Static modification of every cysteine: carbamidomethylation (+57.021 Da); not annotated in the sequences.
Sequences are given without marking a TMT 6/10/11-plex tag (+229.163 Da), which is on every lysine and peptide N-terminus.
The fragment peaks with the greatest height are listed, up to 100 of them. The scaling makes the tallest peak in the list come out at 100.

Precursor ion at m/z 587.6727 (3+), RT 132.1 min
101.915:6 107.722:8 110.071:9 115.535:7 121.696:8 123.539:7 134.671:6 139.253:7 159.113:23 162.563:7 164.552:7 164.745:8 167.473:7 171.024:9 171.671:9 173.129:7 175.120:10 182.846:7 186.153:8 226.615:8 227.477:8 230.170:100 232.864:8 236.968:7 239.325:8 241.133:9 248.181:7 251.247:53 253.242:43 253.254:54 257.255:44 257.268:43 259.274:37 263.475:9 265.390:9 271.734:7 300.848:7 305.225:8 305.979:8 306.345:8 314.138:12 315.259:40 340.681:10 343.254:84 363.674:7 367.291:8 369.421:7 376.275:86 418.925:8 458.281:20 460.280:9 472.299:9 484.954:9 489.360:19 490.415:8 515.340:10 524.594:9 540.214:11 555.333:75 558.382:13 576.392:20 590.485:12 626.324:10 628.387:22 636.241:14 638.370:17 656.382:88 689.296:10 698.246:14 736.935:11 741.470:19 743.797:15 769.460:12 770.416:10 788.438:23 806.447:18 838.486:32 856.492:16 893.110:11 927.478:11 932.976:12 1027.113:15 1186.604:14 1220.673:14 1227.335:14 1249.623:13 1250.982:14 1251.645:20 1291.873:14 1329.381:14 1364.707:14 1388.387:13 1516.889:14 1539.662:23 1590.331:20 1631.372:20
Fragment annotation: 376.275: y(1) +K | 489.360: y(2) +I | 576.392: y(3) +S | 806.447: y(5) +DD | 343.254: b(1) +I | 555.333: b(3) +PD | 656.382: b(4) +T | 769.460: b(5) +I | 856.492: b(6) +S | 558.382: y(3)-H2O | 788.438: y(5)-H2O | 638.370: b(4)-H2O | 838.486: b(6)-H2O | 315.259: a(1) | 628.387: a(4) | 741.470: a(5) | 230.170: intact tag
Sequences that fit:
#1 IPDTISVDDSIK, 0.99
Mass error: -0.6 ppm | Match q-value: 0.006

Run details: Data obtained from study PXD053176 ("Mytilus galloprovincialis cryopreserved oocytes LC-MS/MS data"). Sample organism: Mytilus galloprovincialis. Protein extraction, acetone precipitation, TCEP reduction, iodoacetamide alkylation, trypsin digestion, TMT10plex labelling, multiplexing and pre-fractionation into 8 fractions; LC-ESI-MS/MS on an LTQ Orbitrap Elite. Sample details: material: oocytes; multiplexed conditions: seawater control, DMSO 1.5 M, ethylene glycol 1.5 M, each cryoprotectant with flash freezing or monitored slow freezing; fraction: 4. The peptides come from proteins digested with trypsin. Instrument = LTQ Orbitrap Elite.